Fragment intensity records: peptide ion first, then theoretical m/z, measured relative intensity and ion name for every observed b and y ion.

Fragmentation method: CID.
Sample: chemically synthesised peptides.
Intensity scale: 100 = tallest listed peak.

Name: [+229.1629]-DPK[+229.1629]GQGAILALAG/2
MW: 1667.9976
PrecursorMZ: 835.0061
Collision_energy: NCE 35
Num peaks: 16
345.197 14 b(1)
521.308 2 b(6)^2+
556.827 8 b(7)^2+
557.366 5 y(6)
613.369 25 b(8)^2+
614.385 4 y(11)^2+
669.911 45 b(9)^2+
705.429 100 b(10)^2+
761.971 84 b(11)^2+
797.490 75 b(12)^2+
799.508 6 b(3)
813.483 11 y(9)
984.588 1 b(5)
1112.646 1 b(7)
1225.730 2 b(8)
1324.815 13 y(12)

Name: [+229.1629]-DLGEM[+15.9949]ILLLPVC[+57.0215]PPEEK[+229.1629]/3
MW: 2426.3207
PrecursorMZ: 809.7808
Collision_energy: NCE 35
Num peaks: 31
345.197 9 b(1)
366.210 2 y(4)^2+
376.276 26 y(1)
414.737 25 y(5)^2+
458.281 7 b(2)
494.752 9 y(6)^2+
505.318 9 y(2)
515.303 8 b(3)
544.286 1 y(7)^2+
592.813 100 y(8)^2+
634.361 13 y(3)
644.345 21 b(4)
649.355 32 y(9)^2+
705.897 9 y(10)^2+
731.414 14 y(4)
762.439 7 y(11)^2+
791.381 39 b(5)
828.466 83 y(5)
892.499 5 y(13)^2+
904.465 22 b(6)
957.020 3 y(14)^2+
985.531 3 y(15)^2+
988.497 24 y(6)
1017.549 18 b(7)
1087.566 5 y(7)
1130.633 23 b(8)
1184.618 95 y(8)
1243.717 75 b(9)
1297.702 3 y(9)
1439.838 2 b(11)
1599.869 3 b(12)

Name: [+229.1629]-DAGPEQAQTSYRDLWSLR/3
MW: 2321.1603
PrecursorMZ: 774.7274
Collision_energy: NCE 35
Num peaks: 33
288.203 3 y(2)
345.197 17 b(1)
375.235 4 y(3)
416.234 10 b(2)
473.256 33 b(3)
554.799 5 y(8)^2+
561.314 13 y(4)
570.308 5 b(4)
598.315 4 y(9)^2+
648.838 4 y(10)^2+
674.398 56 y(5)
699.351 29 b(5)
712.868 4 y(11)^2+
748.386 10 y(12)^2+
767.378 3 b(12)^2+
789.425 14 y(6)
812.416 28 y(13)^2+
824.892 100 b(13)^2+
827.410 15 b(6)
876.937 3 y(14)^2+
881.434 18 b(14)^2+
898.447 17 b(7)
925.463 14 y(15)^2+
945.526 8 y(7)
953.974 17 y(16)^2+
974.474 23 b(15)^2+
989.492 79 y(17)^2+
1017.990 15 b(16)^2+
1026.505 8 b(8)
1074.532 42 b(17)^2+
1127.553 3 b(9)
1214.585 1 b(10)
1377.648 1 b(11)

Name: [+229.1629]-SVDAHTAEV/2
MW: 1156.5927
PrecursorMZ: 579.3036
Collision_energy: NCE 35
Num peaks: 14
370.200 7 b(5)^2+
416.271 3 b(2)
419.214 2 y(4)
420.724 20 b(6)^2+
421.206 5 y(8)^2+
456.243 18 b(7)^2+
520.764 100 b(8)^2+
531.298 28 b(3)
556.273 9 y(5)
602.335 3 b(4)
627.310 11 y(6)
739.394 9 b(5)
840.441 2 b(6)
911.478 1 b(7)

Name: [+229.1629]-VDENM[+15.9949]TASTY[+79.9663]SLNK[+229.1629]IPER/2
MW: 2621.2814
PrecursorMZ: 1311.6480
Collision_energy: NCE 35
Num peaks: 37
401.214 61 y(3)
444.266 89 b(2)
514.298 31 y(4)
573.308 37 b(3)
687.351 30 b(4)
714.876 3 y(9)^2+
765.400 2 y(10)^2+
808.916 5 y(11)^2+
834.386 16 b(5)
844.435 7 y(12)^2+
871.556 40 y(5)
894.958 4 y(13)^2+
935.434 15 b(6)
968.476 15 y(14)^2+
985.599 45 y(6)
1006.471 34 b(7)
1025.498 15 y(15)^2+
1055.002 6 b(14)^2+
1090.019 38 y(16)^2+
1093.503 25 b(8)
1098.683 31 y(7)
1111.544 8 b(15)^2+
1147.532 30 y(17)^2+
1160.071 6 b(16)^2+
1185.715 100 y(8)
1194.551 20 b(9)
1224.592 54 b(17)^2+
1428.745 17 y(9)
1437.581 12 b(10)
1524.613 5 b(11)
1529.793 15 y(10)
1616.825 43 y(11)
1637.697 6 b(12)
1687.862 19 y(12)
1751.740 10 b(13)
1788.909 18 y(13)
1935.945 7 y(14)

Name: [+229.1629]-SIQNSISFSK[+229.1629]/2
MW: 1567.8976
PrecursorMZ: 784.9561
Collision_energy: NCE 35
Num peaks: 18
317.202 26 b(1)
376.276 22 y(1)
430.286 30 b(2)
463.308 39 y(2)
558.345 37 b(3)
610.376 34 y(3)
672.388 36 b(4)
697.408 100 y(4)
759.420 40 b(5)
810.492 28 y(5)
872.504 43 b(6)
897.524 40 y(6)
959.536 25 b(7)
1011.567 45 y(7)
1106.604 13 b(8)
1139.626 47 y(8)
1193.636 16 b(9)
1252.710 23 y(9)

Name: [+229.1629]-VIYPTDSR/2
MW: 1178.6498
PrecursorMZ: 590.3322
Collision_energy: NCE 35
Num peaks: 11
175.119 1 y(1)
262.151 63 y(2)
329.239 13 b(1)
442.323 14 b(2)
575.278 6 y(5)
605.386 18 b(3)
738.342 10 y(6)
803.486 3 b(5)
851.426 15 y(7)
918.513 100 b(6)
1005.545 3 b(7)

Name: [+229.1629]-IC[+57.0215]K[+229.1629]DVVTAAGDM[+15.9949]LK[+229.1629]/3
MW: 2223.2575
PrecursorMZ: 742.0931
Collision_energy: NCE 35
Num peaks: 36
343.254 4 b(1)
376.276 35 y(1)
440.244 3 y(6)^2+
475.763 5 y(7)^2+
488.289 70 b(4)^2+
489.360 22 y(2)
503.285 2 b(2)
526.286 2 y(8)^2+
537.823 33 b(5)^2+
575.821 2 y(9)^2+
587.357 53 b(6)^2+
625.355 2 y(10)^2+
636.395 15 y(3)
637.881 31 b(7)^2+
673.399 39 b(8)^2+
682.868 5 y(11)^2+
708.918 100 b(9)^2+
751.422 5 y(4)
794.942 67 b(11)^2+
808.444 20 y(5)
860.543 4 b(3)
861.497 4 y(12)^2+
868.460 22 b(12)^2+
879.481 18 y(6)
925.002 16 b(13)^2+
941.513 14 y(13)^2+
950.518 6 y(7)
975.570 5 b(4)
1051.566 15 y(8)
1074.638 3 b(5)
1150.634 4 y(9)
1173.707 5 b(6)
1249.702 9 y(10)
1274.754 2 b(7)
1345.791 2 b(8)
1416.828 2 b(9)

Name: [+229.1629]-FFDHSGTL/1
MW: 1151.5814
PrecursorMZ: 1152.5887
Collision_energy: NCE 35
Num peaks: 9
377.203 4 y(4)
514.262 3 y(5)
524.307 7 b(2)
629.289 2 y(6)
639.334 100 b(3)
776.357 26 y(7)
863.425 19 b(5)
920.446 11 b(6)
1021.494 15 b(7)

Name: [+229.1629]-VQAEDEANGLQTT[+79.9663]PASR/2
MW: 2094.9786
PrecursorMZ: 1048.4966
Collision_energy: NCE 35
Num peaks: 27
329.239 5 b(1)
430.241 100 y(4)
457.297 5 b(2)
528.334 5 b(3)
562.758 1 y(10)^2+
611.255 2 y(5)
657.377 15 b(4)
712.303 5 y(6)
772.404 74 b(5)
840.361 1 y(7)
884.381 2 y(16)^2+
901.446 24 b(6)
953.445 4 y(8)
972.484 14 b(7)
1010.467 8 y(9)
1086.526 13 b(8)
1124.510 3 y(10)
1143.548 6 b(9)
1195.547 8 y(11)
1256.632 16 b(10)
1324.589 17 y(12)
1384.691 14 b(11)
1439.616 4 y(13)
1485.738 8 b(12)
1568.659 97 y(14)
1639.696 3 y(15)
1834.842 4 b(15)

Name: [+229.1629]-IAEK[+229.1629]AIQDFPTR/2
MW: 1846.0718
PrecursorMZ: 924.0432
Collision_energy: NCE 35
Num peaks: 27
343.254 2 b(1)
373.219 3 y(3)
414.291 2 b(2)
520.288 75 y(4)
543.334 4 b(3)
606.889 1 b(7)^2+
635.315 3 y(5)
652.880 5 y(9)^2+
664.403 9 b(8)^2+
717.401 1 y(10)^2+
737.937 2 b(9)^2+
752.920 5 y(11)^2+
763.373 5 y(6)
786.464 1 b(10)^2+
836.987 5 b(11)^2+
876.457 8 y(7)
900.592 5 b(4)
947.495 4 y(8)
971.629 3 b(5)
1084.713 5 b(6)
1212.772 3 b(7)
1304.752 5 y(9)
1327.799 100 b(8)
1433.795 2 y(10)
1474.867 6 b(9)
1504.832 7 y(11)
1672.967 3 b(11)

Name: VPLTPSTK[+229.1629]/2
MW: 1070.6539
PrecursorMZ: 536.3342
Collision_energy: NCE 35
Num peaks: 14
197.128 3 b(2)
310.213 4 b(3)
331.208 10 y(4)^2+
376.276 5 y(1)
381.732 7 y(5)^2+
411.260 24 b(4)
477.323 10 y(2)
486.800 31 y(7)^2+
508.313 6 b(5)
564.355 4 y(3)
661.408 100 y(4)
696.393 1 b(7)
762.456 14 y(5)
875.540 6 y(6)

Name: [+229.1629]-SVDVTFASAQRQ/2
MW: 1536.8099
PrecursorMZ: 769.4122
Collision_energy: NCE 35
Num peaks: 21
303.178 1 y(2)
317.202 10 b(1)
416.271 10 b(2)
431.236 7 y(3)
502.273 4 y(4)
531.298 100 b(3)
589.305 10 y(5)
630.366 15 b(4)
660.342 12 y(6)
696.378 60 b(11)^2+
731.414 19 b(5)
807.411 14 y(7)
878.482 14 b(6)
908.458 27 y(8)
949.519 22 b(7)
1007.527 93 y(9)
1036.551 10 b(8)
1107.588 5 b(9)
1122.554 20 y(10)
1221.622 12 y(11)
1235.647 6 b(10)

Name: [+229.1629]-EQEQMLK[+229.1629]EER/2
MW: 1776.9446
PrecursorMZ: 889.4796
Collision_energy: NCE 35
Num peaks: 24
304.162 45 y(2)
359.213 35 b(1)
433.204 15 y(3)
487.271 29 b(2)
517.797 4 y(6)^2+
581.826 12 y(7)^2+
616.314 69 b(3)
646.348 7 y(8)^2+
673.381 16 b(7)^2+
710.377 56 y(9)^2+
737.902 19 b(8)^2+
744.373 38 b(4)
790.462 36 y(4)
802.424 78 b(9)^2+
875.413 43 b(5)
903.546 27 y(5)
988.497 25 b(6)
1034.587 44 y(6)
1162.645 69 y(7)
1291.688 35 y(8)
1345.755 32 b(7)
1419.746 58 y(9)
1474.798 100 b(8)
1603.840 62 b(9)